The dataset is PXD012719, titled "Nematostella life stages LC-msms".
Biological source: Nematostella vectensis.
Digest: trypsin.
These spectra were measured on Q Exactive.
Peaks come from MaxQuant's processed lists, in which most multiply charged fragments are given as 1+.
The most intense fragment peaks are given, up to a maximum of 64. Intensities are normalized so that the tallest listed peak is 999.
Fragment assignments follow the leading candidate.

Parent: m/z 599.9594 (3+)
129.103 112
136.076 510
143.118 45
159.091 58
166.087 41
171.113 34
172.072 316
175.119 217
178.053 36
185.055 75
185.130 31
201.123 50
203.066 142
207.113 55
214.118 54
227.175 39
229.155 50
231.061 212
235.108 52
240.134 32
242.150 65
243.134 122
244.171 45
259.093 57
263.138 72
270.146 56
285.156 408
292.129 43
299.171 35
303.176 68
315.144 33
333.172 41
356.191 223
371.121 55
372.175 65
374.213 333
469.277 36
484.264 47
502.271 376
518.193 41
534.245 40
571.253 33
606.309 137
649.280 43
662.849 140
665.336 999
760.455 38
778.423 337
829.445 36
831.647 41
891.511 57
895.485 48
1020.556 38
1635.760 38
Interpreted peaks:
imm. Y: 136.076
y1: 175.119
a2: 203.066
int. SF-CO: 207.113
int. LL: 227.175
b2: 231.061
int. SF: 235.108
int. LE: 243.134
int. EE: 259.093
int. YQ: 292.129
y2: 303.176
y5++: 333.172
b4-H2O: 371.121
int. LEE: 372.175
y3: 374.213
y4-H2O: 484.264
y4: 502.271
b5-H2O: 518.193
b6: 649.280
y5: 665.336
y6: 778.423
y7: 891.511
y8: 1020.556
Candidate sequences:
  DDASFLEELLYQAQR: secure, 99%
Molecular formula: C79H120N20O28
Calculated mass: 1796.8581 Da
From protein: DED domain-containing protein (NEMVEDRAFT_v1g125865, A7SPA6)
Protein positions: 60-74
Order not shown by the fragments: A3-L6